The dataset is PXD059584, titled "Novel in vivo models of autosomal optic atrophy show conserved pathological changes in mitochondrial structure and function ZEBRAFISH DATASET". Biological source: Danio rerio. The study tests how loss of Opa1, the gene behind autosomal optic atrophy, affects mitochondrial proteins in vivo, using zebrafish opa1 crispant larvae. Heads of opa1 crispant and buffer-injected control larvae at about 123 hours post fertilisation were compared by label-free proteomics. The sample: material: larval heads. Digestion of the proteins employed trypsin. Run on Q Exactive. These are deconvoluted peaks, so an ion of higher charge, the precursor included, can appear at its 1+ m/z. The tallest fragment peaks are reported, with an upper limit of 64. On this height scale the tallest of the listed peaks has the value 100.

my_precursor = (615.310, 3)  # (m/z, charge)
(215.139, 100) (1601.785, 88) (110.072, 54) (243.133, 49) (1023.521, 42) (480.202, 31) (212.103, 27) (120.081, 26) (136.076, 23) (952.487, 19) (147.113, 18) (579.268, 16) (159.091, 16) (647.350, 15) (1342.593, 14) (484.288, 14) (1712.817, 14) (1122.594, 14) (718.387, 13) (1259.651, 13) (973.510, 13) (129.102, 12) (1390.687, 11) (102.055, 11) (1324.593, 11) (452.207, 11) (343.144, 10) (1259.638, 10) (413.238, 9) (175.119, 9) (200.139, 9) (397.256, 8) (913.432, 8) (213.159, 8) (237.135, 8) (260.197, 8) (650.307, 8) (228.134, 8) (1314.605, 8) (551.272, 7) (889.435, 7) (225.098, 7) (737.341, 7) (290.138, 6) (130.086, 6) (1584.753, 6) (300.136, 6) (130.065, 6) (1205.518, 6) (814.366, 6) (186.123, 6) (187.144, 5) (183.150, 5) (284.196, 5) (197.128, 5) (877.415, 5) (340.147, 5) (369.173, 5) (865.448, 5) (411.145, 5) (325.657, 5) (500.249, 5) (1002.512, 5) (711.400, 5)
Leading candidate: IEPNMHVASFAYSHIK 0.99
Modifications: none; Elemental formula: C84H126N22O23S; Calculated mass: 1842.9087 Da; Matched intensity: 72%; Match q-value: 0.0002; Neutral mass: 1842.908 Da; Order not fixed by the main ion series: I1-E2, P3-N4
Labelled peaks: Imm-E (102.06), Imm-H (110.07), Imm-F (120.08), y1-H2O (129.10), y1-NH3 (130.09), Imm-Y (136.08), y1 (147.11), PN internal (212.10), a2 (215.14), SH internal (225.10), HV internal (237.14), b2 (243.13), y2 (260.20), PNM internal (343.14), y3 (397.26), PNMH internal (480.20), y4 (484.29), PNMHV internal (579.27), y5 (647.35), PNMHVA internal (650.31), y6 (718.39), y7 (865.45), y8 (952.49), y9 (1023.52), y10 (1122.59), y11 (1259.65), y12 (1390.69), y14 (1601.79), y15-H2O (1712.82)